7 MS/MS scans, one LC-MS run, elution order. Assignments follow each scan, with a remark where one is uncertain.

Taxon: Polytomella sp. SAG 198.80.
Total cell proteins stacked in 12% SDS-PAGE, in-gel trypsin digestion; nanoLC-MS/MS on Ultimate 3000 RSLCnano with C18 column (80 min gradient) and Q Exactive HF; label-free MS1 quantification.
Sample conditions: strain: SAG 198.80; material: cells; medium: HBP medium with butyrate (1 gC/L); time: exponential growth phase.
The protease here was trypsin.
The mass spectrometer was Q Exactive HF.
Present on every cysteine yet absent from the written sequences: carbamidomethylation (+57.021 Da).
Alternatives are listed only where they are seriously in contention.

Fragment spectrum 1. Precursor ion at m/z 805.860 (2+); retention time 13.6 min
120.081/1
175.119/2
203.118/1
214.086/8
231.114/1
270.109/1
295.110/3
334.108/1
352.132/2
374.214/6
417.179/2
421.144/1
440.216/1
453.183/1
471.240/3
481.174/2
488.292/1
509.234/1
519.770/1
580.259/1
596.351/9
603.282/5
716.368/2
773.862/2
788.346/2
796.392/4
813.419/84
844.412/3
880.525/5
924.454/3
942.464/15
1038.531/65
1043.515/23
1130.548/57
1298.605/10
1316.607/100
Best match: FM(ox)GESTEPLNDAQR (prob. 99%)
Matched peaks:
120.081/1 (imm(F))
175.119/2 (y1)
203.118/1 (n/a)
214.086/8 (n/a)
231.114/1 (b2-CH4SO)
270.109/1 (n/a)
295.110/3 (b2)
334.108/1 (internal M(ox)GE)
352.132/2 (b3)
374.214/6 (y3)
417.179/2 (b4-CH4SO)
421.144/1 (n/a)
440.216/1 (internal PLND)
453.183/1 (a4)
471.240/3 (n/a)
481.174/2 (b4)
488.292/1 (n/a)
509.234/1 (n/a)
519.770/1 (n/a)
580.259/1 (n/a)
596.351/9 (n/a)
603.282/5 (y5)
716.368/2 (y6)
773.862/2 (parent-CH4SO²⁺)
788.346/2 (n/a)
796.392/4 (y7-NH3)
813.419/84 (y7)
844.412/3 (n/a)
880.525/5 (n/a)
924.454/3 (y8-H2O)
942.464/15 (y8)
1038.531/65 (n/a)
1043.515/23 (y9)
1130.548/57 (y10)
1298.605/10 (y12-H2O)
1316.607/100 (y12)

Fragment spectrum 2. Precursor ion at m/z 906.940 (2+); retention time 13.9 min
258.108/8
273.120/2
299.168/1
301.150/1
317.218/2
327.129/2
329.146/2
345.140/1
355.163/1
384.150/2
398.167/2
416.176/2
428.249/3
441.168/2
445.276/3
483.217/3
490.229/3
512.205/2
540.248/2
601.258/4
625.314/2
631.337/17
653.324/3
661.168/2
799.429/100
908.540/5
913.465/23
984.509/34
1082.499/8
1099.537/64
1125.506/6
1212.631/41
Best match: AADASGQIDANPAGEQGLK (prob. 99%)
Matched peaks:
258.108/8 (b3)
273.120/2 (internal SGQ)
299.168/1 (internal GQI)
301.150/1 (a4)
317.218/2 (y3)
327.129/2 (n/a)
329.146/2 (b4)
345.140/1 (internal ADAS)
355.163/1 (internal PAGE)
384.150/2 (n/a)
398.167/2 (b5-H2O)
416.176/2 (b5)
428.249/3 (y4-NH3)
441.168/2 (n/a)
445.276/3 (y4)
483.217/3 (internal PAGEQ)
490.229/3 (n/a)
512.205/2 (n/a)
540.248/2 (n/a)
601.258/4 (b7)
625.314/2 (n/a)
631.337/17 (y6)
653.324/3 (n/a)
661.168/2 (n/a)
799.429/100 (y8)
908.540/5 (n/a)
913.465/23 (y9)
984.509/34 (y10)
1082.499/8 (y11-NH3)
1099.537/64 (y11)
1125.506/6 (n/a)
1212.631/41 (y12)

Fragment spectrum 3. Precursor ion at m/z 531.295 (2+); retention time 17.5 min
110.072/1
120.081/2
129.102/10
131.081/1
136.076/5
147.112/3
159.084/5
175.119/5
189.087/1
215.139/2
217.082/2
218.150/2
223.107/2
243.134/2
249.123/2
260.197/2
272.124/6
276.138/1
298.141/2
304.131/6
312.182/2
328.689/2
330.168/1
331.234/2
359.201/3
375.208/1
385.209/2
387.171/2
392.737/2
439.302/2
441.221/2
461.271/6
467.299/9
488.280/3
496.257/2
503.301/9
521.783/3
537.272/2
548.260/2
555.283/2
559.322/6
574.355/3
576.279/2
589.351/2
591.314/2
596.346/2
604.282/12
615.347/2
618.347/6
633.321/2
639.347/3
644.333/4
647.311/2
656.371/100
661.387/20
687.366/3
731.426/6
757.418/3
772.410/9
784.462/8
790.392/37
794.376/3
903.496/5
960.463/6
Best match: SAIESIGSVAK (prob. 90%)
Matched peaks:
110.072/1 (n/a)
120.081/2 (n/a)
129.102/10 (y1-H2O)
131.081/1 (a2)
136.076/5 (n/a)
147.112/3 (y1)
159.084/5 (n/a)
175.119/5 (n/a)
189.087/1 (n/a)
215.139/2 (n/a)
217.082/2 (n/a)
218.150/2 (y2)
223.107/2 (n/a)
243.134/2 (n/a)
249.123/2 (n/a)
260.197/2 (n/a)
272.124/6 (n/a)
276.138/1 (n/a)
298.141/2 (n/a)
304.131/6 (n/a)
312.182/2 (n/a)
328.689/2 (n/a)
330.168/1 (n/a)
331.234/2 (n/a)
359.201/3 (n/a)
375.208/1 (n/a)
385.209/2 (n/a)
387.171/2 (n/a)
392.737/2 (n/a)
439.302/2 (n/a)
441.221/2 (n/a)
461.271/6 (y5)
467.299/9 (n/a)
488.280/3 (n/a)
496.257/2 (n/a)
503.301/9 (n/a)
521.783/3 (n/a)
537.272/2 (n/a)
548.260/2 (n/a)
555.283/2 (n/a)
559.322/6 (n/a)
574.355/3 (y6)
576.279/2 (n/a)
589.351/2 (n/a)
591.314/2 (n/a)
596.346/2 (n/a)
604.282/12 (n/a)
615.347/2 (n/a)
618.347/6 (n/a)
633.321/2 (n/a)
639.347/3 (n/a)
644.333/4 (n/a)
647.311/2 (n/a)
656.371/100 (n/a)
661.387/20 (y7)
687.366/3 (n/a)
731.426/6 (n/a)
757.418/3 (n/a)
772.410/9 (n/a)
784.462/8 (n/a)
790.392/37 (n/a)
794.376/3 (n/a)
903.496/5 (n/a)
960.463/6 (n/a)

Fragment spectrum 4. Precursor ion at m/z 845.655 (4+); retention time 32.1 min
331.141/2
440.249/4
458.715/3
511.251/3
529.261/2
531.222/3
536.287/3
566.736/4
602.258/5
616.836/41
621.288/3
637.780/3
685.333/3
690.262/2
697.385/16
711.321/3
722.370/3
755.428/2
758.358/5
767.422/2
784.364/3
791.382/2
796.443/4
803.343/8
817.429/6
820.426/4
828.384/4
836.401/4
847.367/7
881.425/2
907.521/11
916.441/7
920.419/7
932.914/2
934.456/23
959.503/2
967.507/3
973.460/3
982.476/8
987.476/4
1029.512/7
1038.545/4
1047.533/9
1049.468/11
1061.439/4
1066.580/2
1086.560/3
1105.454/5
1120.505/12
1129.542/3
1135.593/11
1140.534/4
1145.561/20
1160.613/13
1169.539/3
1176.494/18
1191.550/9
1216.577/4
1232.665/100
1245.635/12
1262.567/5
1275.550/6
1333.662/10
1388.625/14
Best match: ANHDDHLIIVGDAAGHIDPLTGEGIHTAM(ox)MGGK (prob. 30%); ANHDDHLIIVGDAAGHIDPLTGEGIHTAMM(ox)GGK (prob. 30%); none of these (prob. 40%)
Matched peaks under the best match:
331.141/2 (n/a)
440.249/4 (n/a)
458.715/3 (b8²⁺)
511.251/3 (n/a)
529.261/2 (n/a)
531.222/3 (n/a)
536.287/3 (n/a)
566.736/4 (n/a)
602.258/5 (n/a)
616.836/41 (n/a)
621.288/3 (n/a)
637.780/3 (n/a)
685.333/3 (n/a)
690.262/2 (b6)
697.385/16 (n/a)
711.321/3 (y7)
722.370/3 (n/a)
755.428/2 (n/a)
758.358/5 (y15²⁺)
767.422/2 (n/a)
784.364/3 (y24³⁺)
791.382/2 (n/a)
796.443/4 (n/a)
803.343/8 (b7)
817.429/6 (n/a)
820.426/4 (n/a)
828.384/4 (n/a)
836.401/4 (n/a)
847.367/7 (n/a)
881.425/2 (n/a)
907.521/11 (n/a)
916.441/7 (b8)
920.419/7 (n/a)
932.914/2 (n/a)
934.456/23 (n/a)
959.503/2 (n/a)
967.507/3 (n/a)
973.460/3 (n/a)
982.476/8 (n/a)
987.476/4 (n/a)
1029.512/7 (b9)
1038.545/4 (n/a)
1047.533/9 (n/a)
1049.468/11 (n/a)
1061.439/4 (n/a)
1066.580/2 (n/a)
1086.560/3 (n/a)
1105.454/5 (n/a)
1120.505/12 (n/a)
1129.542/3 (n/a)
1135.593/11 (n/a)
1140.534/4 (n/a)
1145.561/20 (n/a)
1160.613/13 (n/a)
1169.539/3 (n/a)
1176.494/18 (n/a)
1191.550/9 (n/a)
1216.577/4 (n/a)
1232.665/100 (n/a)
1245.635/12 (n/a)
1262.567/5 (n/a)
1275.550/6 (n/a)
1333.662/10 (n/a)
1388.625/14 (n/a)

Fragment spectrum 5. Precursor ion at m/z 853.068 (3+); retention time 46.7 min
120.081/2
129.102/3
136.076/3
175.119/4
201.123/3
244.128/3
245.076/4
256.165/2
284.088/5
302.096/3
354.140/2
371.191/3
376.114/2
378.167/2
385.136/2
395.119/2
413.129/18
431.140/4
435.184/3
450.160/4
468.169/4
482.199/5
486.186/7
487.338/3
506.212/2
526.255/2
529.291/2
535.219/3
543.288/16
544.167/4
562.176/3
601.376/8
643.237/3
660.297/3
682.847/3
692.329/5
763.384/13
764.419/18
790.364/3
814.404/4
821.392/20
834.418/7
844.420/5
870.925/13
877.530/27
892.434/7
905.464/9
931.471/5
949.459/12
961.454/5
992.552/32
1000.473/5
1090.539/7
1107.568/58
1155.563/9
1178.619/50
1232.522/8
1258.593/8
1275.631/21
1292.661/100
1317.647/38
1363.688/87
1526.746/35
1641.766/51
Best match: EGDEMVGVVDYANADDLYNALKR (prob. 99%)
Matched peaks:
120.081/2 (n/a)
129.102/3 (n/a)
136.076/3 (imm(Y))
175.119/4 (y1)
201.123/3 (n/a)
244.128/3 (n/a)
245.076/4 (internal DE)
256.165/2 (internal VGV)
284.088/5 (b3-H2O)
302.096/3 (b3)
354.140/2 (n/a)
371.191/3 (internal GVVD)
376.114/2 (internal DEM)
378.167/2 (internal VDY)
385.136/2 (n/a)
395.119/2 (n/a)
413.129/18 (b4-H2O)
431.140/4 (b4)
435.184/3 (n/a)
450.160/4 (n/a)
468.169/4 (n/a)
482.199/5 (n/a)
486.186/7 (n/a)
487.338/3 (y4)
506.212/2 (n/a)
526.255/2 (n/a)
529.291/2 (n/a)
535.219/3 (n/a)
543.288/16 (n/a)
544.167/4 (b5-H2O)
562.176/3 (b5)
601.376/8 (y5)
643.237/3 (b6-H2O)
660.297/3 (n/a)
682.847/3 (n/a)
692.329/5 (n/a)
763.384/13 (n/a)
764.419/18 (n/a)
790.364/3 (n/a)
814.404/4 (n/a)
821.392/20 (y14²⁺)
834.418/7 (n/a)
844.420/5 (n/a)
870.925/13 (y15²⁺)
877.530/27 (y7)
892.434/7 (n/a)
905.464/9 (n/a)
931.471/5 (n/a)
949.459/12 (n/a)
961.454/5 (n/a)
992.552/32 (y8)
1000.473/5 (n/a)
1090.539/7 (y9-NH3)
1107.568/58 (y9)
1155.563/9 (n/a)
1178.619/50 (y10)
1232.522/8 (n/a)
1258.593/8 (n/a)
1275.631/21 (y11-NH3)
1292.661/100 (y11)
1317.647/38 (n/a)
1363.688/87 (y12)
1526.746/35 (y13)
1641.766/51 (y14)

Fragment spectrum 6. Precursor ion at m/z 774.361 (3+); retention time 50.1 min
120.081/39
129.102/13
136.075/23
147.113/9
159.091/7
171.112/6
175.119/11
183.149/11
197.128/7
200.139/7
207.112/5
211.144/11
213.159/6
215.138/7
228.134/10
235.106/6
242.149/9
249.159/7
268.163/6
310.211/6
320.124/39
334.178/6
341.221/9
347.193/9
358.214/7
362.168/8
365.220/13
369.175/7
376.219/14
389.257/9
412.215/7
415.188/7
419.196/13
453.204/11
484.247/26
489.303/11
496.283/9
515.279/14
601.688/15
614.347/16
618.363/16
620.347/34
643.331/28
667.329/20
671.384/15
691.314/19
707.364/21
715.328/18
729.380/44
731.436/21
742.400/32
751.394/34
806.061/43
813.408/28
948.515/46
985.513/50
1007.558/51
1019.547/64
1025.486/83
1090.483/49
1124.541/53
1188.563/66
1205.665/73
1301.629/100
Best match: DGFVMGEGAGVLVM(ox)ESLEHAEK (prob. 90%)
Matched peaks:
120.081/39 (imm(F))
129.102/13 (y1-H2O)
136.075/23 (n/a)
147.113/9 (y1)
159.091/7 (n/a)
171.112/6 (n/a)
175.119/11 (n/a)
183.149/11 (n/a)
197.128/7 (n/a)
200.139/7 (n/a)
207.112/5 (n/a)
211.144/11 (n/a)
213.159/6 (n/a)
215.138/7 (n/a)
228.134/10 (internal AGV)
235.106/6 (n/a)
242.149/9 (n/a)
249.159/7 (n/a)
268.163/6 (n/a)
310.211/6 (n/a)
320.124/39 (b3)
334.178/6 (n/a)
341.221/9 (internal AGVL)
347.193/9 (y3)
358.214/7 (n/a)
362.168/8 (n/a)
365.220/13 (n/a)
369.175/7 (n/a)
376.219/14 (n/a)
389.257/9 (n/a)
412.215/7 (n/a)
415.188/7 (n/a)
419.196/13 (b4)
453.204/11 (n/a)
484.247/26 (y4)
489.303/11 (n/a)
496.283/9 (n/a)
515.279/14 (n/a)
601.688/15 (n/a)
614.347/16 (n/a)
618.363/16 (n/a)
620.347/34 (n/a)
643.331/28 (n/a)
667.329/20 (n/a)
671.384/15 (n/a)
691.314/19 (n/a)
707.364/21 (n/a)
715.328/18 (n/a)
729.380/44 (y13²⁺)
731.436/21 (n/a)
742.400/32 (n/a)
751.394/34 (n/a)
806.061/43 (n/a)
813.408/28 (y7)
948.515/46 (n/a)
985.513/50 (n/a)
1007.558/51 (n/a)
1019.547/64 (n/a)
1025.486/83 (y9-CH4SO)
1090.483/49 (n/a)
1124.541/53 (n/a)
1188.563/66 (y10)
1205.665/73 (n/a)
1301.629/100 (y11)

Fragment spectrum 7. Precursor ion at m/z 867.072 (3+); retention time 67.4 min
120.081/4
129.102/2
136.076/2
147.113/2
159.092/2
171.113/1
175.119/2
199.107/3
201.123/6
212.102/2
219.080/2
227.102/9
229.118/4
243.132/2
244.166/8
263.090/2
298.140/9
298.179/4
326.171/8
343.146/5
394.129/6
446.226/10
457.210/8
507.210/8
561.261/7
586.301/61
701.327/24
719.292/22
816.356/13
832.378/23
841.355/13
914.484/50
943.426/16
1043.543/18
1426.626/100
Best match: DLPEVMMMLIPEAWQNDPNMPK (prob. 90%)
Matched peaks:
120.081/4 (n/a)
129.102/2 (y1-H2O)
136.076/2 (n/a)
147.113/2 (y1)
159.092/2 (imm(W))
171.113/1 (n/a)
175.119/2 (n/a)
199.107/3 (internal PE-CO)
201.123/6 (a2)
212.102/2 (internal PN)
219.080/2 (n/a)
227.102/9 (internal PE)
229.118/4 (b2)
243.132/2 (n/a)
244.166/8 (y2)
263.090/2 (n/a)
298.140/9 (internal PEA)
298.179/4 (a3)
326.171/8 (b3)
343.146/5 (internal PNM)
394.129/6 (internal MMM)
446.226/10 (n/a)
457.210/8 (internal PEVM)
507.210/8 (internal MMML)
561.261/7 (n/a)
586.301/61 (y5)
701.327/24 (y6)
719.292/22 (internal PEVMMM)
816.356/13 (b7)
832.378/23 (n/a)
841.355/13 (n/a)
914.484/50 (n/a)
943.426/16 (y8)
1043.543/18 (n/a)
1426.626/100 (y12)